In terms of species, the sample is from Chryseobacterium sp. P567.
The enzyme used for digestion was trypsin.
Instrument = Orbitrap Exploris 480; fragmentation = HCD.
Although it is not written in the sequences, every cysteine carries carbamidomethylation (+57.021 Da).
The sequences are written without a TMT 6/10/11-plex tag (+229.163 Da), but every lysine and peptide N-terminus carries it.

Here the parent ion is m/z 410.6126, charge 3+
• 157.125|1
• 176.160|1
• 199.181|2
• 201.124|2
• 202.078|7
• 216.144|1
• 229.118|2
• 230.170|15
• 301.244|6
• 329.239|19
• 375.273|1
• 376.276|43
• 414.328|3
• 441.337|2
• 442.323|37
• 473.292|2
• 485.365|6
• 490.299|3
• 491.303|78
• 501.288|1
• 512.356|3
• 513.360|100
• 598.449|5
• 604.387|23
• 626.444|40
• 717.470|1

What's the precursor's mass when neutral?
First m/z − 1.00728, then × 3: 1228.816 Da.

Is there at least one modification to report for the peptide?
Negative.

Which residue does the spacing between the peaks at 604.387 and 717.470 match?
The residue mass of leucine or isoleucine (L/I) is 113.084, which matches the gap of 113.083.

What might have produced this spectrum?
VIALLDK
Certainty: very strong, 99%

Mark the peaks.
201.124 → internal LD-CO
229.118 → internal LD
230.170 → whole tag
301.244 → a1
329.239 → b1
376.276 → y1
414.328 → a2
442.323 → b2
473.292 → y2-H2O
485.365 → a3
491.303 → y2
513.360 → b3
598.449 → a4
604.387 → y3
626.444 → b4
717.470 → y4

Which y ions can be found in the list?
y1, y2, y3 and y4.

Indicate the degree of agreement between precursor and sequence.
The m/z should be 410.6126 in theory, so the error is -0.1 ppm.

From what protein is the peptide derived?
Small ribosomal subunit protein bS20 (rpsT, A0A1Z3W808, Chryseobacterium indologenes), residues 51 to 57.

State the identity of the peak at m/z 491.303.
Assignment for m/z 491.303: y2, i.e. the last 2 residues (DK), charge 1+.